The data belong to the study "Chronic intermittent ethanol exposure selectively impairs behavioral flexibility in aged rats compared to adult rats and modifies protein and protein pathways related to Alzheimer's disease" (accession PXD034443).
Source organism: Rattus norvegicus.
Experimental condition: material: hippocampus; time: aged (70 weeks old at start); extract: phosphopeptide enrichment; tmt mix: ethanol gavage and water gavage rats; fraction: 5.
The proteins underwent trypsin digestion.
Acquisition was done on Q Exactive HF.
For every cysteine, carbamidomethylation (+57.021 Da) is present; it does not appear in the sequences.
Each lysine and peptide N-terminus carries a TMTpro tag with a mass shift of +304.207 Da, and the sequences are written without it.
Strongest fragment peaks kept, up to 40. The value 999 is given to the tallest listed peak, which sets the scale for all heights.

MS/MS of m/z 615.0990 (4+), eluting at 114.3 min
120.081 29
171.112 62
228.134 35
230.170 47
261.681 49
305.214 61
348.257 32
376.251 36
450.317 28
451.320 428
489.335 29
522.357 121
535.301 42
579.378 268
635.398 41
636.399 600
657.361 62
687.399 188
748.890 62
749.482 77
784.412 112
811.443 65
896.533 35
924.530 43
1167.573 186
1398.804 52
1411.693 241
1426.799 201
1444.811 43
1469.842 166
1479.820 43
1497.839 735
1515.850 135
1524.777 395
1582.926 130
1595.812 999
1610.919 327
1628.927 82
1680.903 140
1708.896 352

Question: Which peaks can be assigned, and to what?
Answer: y1 +K = 451.32 | y2 +A = 522.36 | y2++ = 261.68 | y3 +G = 579.38 | y4 +G = 636.40 | y5 +L = 749.48 | b1 +A = 376.25 | b2 +L = 489.34 | b7 = 1167.57 | b9 +PF = 1411.69 | b10 +L = 1524.78 | b11 +A = 1595.81 | b12 +I = 1708.90 | b4-H3PO4 = 687.40 | b7-H3PO4++ = 535.30 | b9-H3PO4++ = 657.36 | b10-H3PO4 = 1426.80 | b11-H3PO4 = 1497.84 | b12-H3PO4 = 1610.92 | a1 = 348.26 | a12 = 1680.90 | internal LG = 171.11 | internal LGG = 228.13 | imm. F = 120.08 | intact tag = 305.21

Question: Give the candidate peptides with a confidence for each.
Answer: ALES[Phospho]PERPFLAILGGAK
ID confidence: confident, 99%
Competing matches: none close

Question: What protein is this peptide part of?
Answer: Phosphoglycerate kinase 1 (Pgk1, P16617), residues 200 to 216.

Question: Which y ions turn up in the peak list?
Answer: y1, y2, y3, y4 and y5.